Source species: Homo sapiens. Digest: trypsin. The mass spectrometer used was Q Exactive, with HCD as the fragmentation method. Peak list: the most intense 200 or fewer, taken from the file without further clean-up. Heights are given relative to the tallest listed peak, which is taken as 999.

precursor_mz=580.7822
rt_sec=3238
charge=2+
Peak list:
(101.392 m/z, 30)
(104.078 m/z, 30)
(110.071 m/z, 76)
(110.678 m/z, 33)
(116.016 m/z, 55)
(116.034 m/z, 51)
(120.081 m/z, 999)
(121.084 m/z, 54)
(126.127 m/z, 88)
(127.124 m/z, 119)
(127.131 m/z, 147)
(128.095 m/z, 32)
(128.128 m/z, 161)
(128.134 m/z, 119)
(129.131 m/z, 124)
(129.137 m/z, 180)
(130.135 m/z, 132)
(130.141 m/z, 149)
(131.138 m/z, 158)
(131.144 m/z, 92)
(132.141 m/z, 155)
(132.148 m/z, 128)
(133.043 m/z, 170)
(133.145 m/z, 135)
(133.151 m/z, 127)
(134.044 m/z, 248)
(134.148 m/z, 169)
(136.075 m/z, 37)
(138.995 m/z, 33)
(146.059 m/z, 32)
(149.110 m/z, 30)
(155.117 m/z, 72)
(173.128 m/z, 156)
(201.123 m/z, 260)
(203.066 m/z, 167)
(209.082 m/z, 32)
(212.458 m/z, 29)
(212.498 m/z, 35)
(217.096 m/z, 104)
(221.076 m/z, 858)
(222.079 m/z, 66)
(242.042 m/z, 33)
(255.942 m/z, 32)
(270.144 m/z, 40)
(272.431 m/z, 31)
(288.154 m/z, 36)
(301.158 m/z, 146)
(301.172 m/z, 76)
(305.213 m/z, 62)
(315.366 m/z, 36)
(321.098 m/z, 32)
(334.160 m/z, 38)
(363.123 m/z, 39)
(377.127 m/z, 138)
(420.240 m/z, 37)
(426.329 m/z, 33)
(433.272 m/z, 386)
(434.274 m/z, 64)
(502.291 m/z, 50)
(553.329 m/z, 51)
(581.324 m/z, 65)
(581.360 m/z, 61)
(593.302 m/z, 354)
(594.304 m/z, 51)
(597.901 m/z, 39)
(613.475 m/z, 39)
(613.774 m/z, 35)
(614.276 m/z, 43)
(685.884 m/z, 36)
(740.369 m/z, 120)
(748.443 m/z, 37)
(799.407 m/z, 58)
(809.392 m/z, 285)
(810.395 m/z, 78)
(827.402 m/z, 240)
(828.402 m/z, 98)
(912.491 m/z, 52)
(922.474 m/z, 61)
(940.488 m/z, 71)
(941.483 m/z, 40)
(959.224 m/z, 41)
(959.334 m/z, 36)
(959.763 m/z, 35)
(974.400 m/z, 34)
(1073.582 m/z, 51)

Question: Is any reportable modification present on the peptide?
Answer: Yes, the peptide carries a TMTpro tag on the N-terminus and carbamidomethylation on C2.

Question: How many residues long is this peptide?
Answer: Peptide length = 7 residues.

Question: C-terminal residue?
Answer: It is aspartate (D).

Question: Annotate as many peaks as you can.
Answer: 120.081 imm F | 221.076 y2 | 433.272 b1 | 593.302 b2 | 809.392 b4-H2O | 201.123 internal SL | 827.402 b4 | 129.137 tag reporter | 133.043 imm C(cam) | 134.148 tag reporter | 203.066 y2-H2O | 128.128 tag reporter | 131.138 tag reporter | 173.128 internal SL-CO | 132.141 tag reporter | 130.141 tag reporter | 127.131 tag reporter | 133.145 tag reporter | 130.135 tag reporter | 132.148 tag reporter | 133.151 tag reporter | 129.131 tag reporter | 740.369 b3 | 128.134 tag reporter | 127.124 tag reporter | 828.402 b4 13C | 131.144 tag reporter | 126.127 tag reporter | 810.395 b4-H2O 13C | 940.488 b5 | 222.079 y2 13C | 434.274 b1 13C | 305.213 cleaved tag | 922.474 b5-H2O | 799.407 a4 | 121.084 imm F 13C | 912.491 a5 | 116.034 y1-H2O | 594.304 b2 13C | 270.144 internal SLS-H2O | 334.160 y3 | 288.154 internal SLS

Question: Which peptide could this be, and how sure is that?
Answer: {"[TMTpro]-QC[Carbamidomethyl]FSLSD": "fairly high, 95%"}

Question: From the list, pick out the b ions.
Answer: b1, b2, b3, b4 and b5.

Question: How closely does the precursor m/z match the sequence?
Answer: m/z calculated: 580.7825. Resulting error: -0.5 ppm.